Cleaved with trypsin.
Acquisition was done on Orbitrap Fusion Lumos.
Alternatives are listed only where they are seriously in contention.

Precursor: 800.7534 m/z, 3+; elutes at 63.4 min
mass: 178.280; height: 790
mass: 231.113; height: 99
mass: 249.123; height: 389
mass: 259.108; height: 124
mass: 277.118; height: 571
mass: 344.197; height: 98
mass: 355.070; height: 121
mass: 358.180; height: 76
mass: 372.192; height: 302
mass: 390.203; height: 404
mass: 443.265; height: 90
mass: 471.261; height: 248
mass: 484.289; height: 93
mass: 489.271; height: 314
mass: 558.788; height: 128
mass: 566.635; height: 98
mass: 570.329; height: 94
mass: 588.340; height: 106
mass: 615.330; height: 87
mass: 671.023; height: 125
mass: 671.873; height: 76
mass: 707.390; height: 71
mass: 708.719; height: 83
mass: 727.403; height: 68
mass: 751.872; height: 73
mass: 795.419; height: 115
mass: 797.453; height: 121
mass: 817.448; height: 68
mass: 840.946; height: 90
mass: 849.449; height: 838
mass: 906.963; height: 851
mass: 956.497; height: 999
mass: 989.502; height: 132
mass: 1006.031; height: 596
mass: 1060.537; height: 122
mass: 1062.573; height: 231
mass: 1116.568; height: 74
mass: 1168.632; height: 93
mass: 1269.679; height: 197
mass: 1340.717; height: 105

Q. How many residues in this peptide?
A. A total of 23 residues.

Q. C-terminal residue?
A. Lysine, K.

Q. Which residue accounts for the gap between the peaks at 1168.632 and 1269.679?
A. It works out to 101.047, which fits threonine (T) (residue mass 101.048).

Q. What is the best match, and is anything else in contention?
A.
1) EFIVVDPM(ox)LATGGSAVEAIHSLK [0.99]

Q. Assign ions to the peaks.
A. 484.29 (y4), 797.45 (y7), 1168.63 (y12), 1269.68 (y13), 1340.72 (y14), 727.40 (y15^2), 849.45 (y17^2), 906.96 (y18^2), 956.50 (y19^2), 1006.03 (y20^2), 671.02 (y20^3), 1062.57 (y21^2), 708.72 (y21^3), 277.12 (b2), 390.20 (b3), 489.27 (b4), 588.34 (b5), 1060.54 (b9), 817.45 (y17-CH4SO^2), 259.11 (b2-H2O), 372.19 (b3-H2O), 471.26 (b4-H2O), 570.33 (b5-H2O), 249.12 (a2), 358.18 (int(PM(ox)L))